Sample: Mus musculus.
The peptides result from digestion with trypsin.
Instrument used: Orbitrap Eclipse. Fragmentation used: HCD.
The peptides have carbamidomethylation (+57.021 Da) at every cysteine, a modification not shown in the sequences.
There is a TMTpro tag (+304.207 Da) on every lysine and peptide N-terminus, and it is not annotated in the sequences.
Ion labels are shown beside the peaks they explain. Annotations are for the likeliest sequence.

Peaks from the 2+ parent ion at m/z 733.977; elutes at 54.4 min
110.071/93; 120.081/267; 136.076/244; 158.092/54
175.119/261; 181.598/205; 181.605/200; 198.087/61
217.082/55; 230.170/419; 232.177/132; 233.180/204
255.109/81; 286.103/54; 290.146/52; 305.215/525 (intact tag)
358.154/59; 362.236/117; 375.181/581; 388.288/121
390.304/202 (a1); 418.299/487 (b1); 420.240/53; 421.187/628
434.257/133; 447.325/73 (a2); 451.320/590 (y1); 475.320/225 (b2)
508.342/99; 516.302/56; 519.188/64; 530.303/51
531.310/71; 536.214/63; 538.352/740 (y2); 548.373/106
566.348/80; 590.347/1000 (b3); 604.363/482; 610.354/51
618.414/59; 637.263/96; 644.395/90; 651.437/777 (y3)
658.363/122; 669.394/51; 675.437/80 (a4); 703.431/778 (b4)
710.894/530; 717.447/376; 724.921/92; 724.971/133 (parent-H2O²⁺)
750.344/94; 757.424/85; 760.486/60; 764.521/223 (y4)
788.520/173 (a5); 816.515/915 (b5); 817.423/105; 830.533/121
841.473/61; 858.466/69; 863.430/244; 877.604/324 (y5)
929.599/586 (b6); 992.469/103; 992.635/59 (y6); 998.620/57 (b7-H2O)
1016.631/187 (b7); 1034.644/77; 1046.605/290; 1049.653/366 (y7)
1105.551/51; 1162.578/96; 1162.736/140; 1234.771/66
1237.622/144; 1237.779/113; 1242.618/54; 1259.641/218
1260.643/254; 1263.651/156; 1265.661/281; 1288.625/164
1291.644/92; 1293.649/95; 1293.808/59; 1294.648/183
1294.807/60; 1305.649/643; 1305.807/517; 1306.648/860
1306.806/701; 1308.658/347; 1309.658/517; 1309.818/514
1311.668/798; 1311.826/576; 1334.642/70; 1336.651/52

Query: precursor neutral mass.
In daltons, 1465.939, from (m/z − 1.00728) × 2.

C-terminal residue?
Lysine [K].

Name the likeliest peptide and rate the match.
{"LGDLILSK": "99%"}